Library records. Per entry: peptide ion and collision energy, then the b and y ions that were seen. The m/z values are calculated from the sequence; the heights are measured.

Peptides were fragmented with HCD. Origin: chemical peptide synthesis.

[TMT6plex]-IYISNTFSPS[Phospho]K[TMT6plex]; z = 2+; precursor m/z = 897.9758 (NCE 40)
[343.254,94] b1
[376.276,65] y1
[506.318,100] b2
[619.402,37] b3
[706.434,17] b4
[820.477,17] b5
[921.524,19] b6
[1068.593,9] b7
[1155.625,11] b8

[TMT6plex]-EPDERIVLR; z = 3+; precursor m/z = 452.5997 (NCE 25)
[175.119,2] y1
[328.732,4] y5++
[359.213,3] b1
[393.253,100] y6++
[499.293,2] y8++
[571.292,23] b3
[591.340,1] b8++

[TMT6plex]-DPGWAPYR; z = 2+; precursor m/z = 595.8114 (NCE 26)
[175.119,14] y1
[345.197,94] b1
[423.716,1] y7++
[435.235,5] y3
[499.271,2] b3
[506.272,3] y4
[685.351,8] b4
[756.388,26] b5
[846.426,100] y7
[1016.504,10] b7

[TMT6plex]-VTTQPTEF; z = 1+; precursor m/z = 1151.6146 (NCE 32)
[295.129,2] y2
[329.239,28] b1
[430.286,24] b2
[493.229,16] y4
[531.334,40] b3
[621.288,2] y5
[659.393,100] b4
[756.445,2] b5
[857.493,9] b6
[986.536,20] b7

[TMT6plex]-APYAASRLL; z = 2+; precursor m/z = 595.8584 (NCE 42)
[132.102,4] y1
[245.186,10] y2
[301.207,100] b1
[398.260,7] b2
[401.287,7] y3
[445.758,1] y8++
[473.769,25] b7++
[488.319,6] y4
[530.311,3] b8++
[559.356,7] y5
[561.323,30] b3
[630.393,15] y6
[632.361,47] b4
[703.398,25] b5
[790.430,10] b6
[793.457,13] y7
[890.509,61] y8

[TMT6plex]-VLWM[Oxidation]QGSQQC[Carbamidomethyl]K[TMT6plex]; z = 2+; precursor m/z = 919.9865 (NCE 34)
[329.239,100] b1
[376.276,37] y1
[442.323,94] b2
[536.306,30] y2
[628.402,47] b3
[664.365,21] y3
[775.437,11] b4
[792.424,15] y4
[879.456,46] y5
[903.496,9] b5
[936.477,38] y6
[960.517,3] b6
[1064.536,21] y7
[1211.571,6] y8
[1303.667,3] b9
[1397.650,5] y9
[1510.734,5] y10

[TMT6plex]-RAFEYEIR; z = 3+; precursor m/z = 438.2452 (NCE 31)
[175.119,31] y1
[193.639,10] b1++
[229.158,2] b2++
[288.203,66] y2
[302.692,3] b3++
[367.213,30] b4++
[417.246,22] y3
[448.745,21] b5++
[513.266,100] b6++
[569.808,11] b7++
[580.309,48] y4
[709.352,19] y5
[733.419,6] b4
[856.420,8] y6
[896.483,4] b5
[927.457,7] y7
[1025.525,12] b6

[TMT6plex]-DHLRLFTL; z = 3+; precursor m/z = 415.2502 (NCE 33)
[132.102,50] y1
[233.150,15] y2
[241.632,11] b2++
[345.197,39] b1
[376.224,100] b4++
[432.766,57] b5++
[482.256,26] b2
[493.302,13] y4
[506.301,99] b6++
[556.824,30] b7++
[595.340,6] b3
[649.403,8] y5
[751.441,1] b4
[762.487,5] y6
[1011.594,1] b6

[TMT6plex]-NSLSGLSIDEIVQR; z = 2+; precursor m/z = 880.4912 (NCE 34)
[175.119,50] y1
[303.178,11] y2
[344.213,44] b1
[402.246,11] y3
[431.245,39] b2
[515.330,33] y4
[544.329,44] b3
[631.361,28] b4
[644.373,100] y5
[688.383,22] b5
[759.400,11] y6
[801.467,39] b6
[872.484,78] y7
[888.499,22] b7
[959.516,22] y8
[1001.583,11] b8
[1072.600,6] y9
[1116.610,44] b9
[1129.621,17] y10
[1216.653,33] y11
[1245.652,28] b10
[1329.737,11] y12
[1358.736,17] b11
[1416.769,17] y13
[1457.805,6] b12
[1585.864,11] b13

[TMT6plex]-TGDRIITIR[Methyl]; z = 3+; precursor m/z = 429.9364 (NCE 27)
[189.135,39] y1
[258.679,3] y4++
[302.219,5] y2
[330.187,50] b4++
[331.218,3] b1
[386.729,3] b5++
[388.239,5] b2
[393.271,100] y6++
[403.266,34] y3
[443.271,7] b6++
[479.296,7] y8++
[493.795,26] b7++
[503.266,57] b3
[516.350,32] y4
[550.337,30] b8++
[629.434,22] y5

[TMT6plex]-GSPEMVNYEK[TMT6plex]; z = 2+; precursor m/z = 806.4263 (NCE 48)
[287.192,69] b1
[374.224,75] b2
[376.276,53] y1
[471.276,5] b3
[505.318,16] y2
[600.319,100] b4
[668.382,10] y3
[731.360,35] b5
[782.425,6] y4
[830.428,7] b6
[881.493,3] y5
[944.471,5] b7